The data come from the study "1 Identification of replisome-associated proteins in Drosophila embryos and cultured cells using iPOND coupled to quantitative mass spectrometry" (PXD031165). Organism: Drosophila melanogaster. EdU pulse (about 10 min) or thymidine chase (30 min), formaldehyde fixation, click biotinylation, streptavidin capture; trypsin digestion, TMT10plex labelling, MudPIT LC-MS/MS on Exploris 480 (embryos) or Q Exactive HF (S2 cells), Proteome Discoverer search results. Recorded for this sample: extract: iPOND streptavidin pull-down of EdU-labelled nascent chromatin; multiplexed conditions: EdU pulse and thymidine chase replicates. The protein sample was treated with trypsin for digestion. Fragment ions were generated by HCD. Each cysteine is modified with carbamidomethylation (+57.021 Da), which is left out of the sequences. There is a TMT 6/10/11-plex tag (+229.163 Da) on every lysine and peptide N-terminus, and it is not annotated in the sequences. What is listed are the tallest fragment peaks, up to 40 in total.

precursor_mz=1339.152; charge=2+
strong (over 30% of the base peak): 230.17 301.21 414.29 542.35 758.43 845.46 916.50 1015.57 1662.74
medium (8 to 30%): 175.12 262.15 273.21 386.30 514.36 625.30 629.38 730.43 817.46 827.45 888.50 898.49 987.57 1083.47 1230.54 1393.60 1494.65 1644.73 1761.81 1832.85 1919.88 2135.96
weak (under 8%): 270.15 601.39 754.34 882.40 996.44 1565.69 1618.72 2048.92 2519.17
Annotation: 175.12 y1+ | 262.15 y2+ | 625.30 y5+ | 754.34 y6+ | 882.40 y7+ | 996.44 y8+ | 1083.47 y9+ | 1230.54 y10+ | 1393.60 y11+ | 1494.65 y12+ | 1565.69 y13+ | 1662.74 y14+ | 1761.81 y15+ | 1832.85 y16+ | 1919.88 y17+ | 2048.92 y18+ | 2135.96 y19+ | 301.21 b1+ | 414.29 b2+ | 542.35 b3+ | 629.38 b4+ | 758.43 b5+ | 845.46 b6+ | 916.50 b7+ | 1015.57 b8+ | 1644.73 y14-H2O+ | 827.45 b6-H2O+ | 898.49 b7-H2O+ | 273.21 a1+ | 386.30 a2+ | 514.36 a3+ | 601.39 a4+ | 730.43 a5+ | 817.46 a6+ | 888.50 a7+ | 987.57 a8+ | 270.15 internal PAT | 230.17 whole tag
Likeliest peptide: ALQSESAVPATYFSNQESFESR 0.99
Mods: only the fixed ones
Theoretical neutral mass: 2676.2870 Da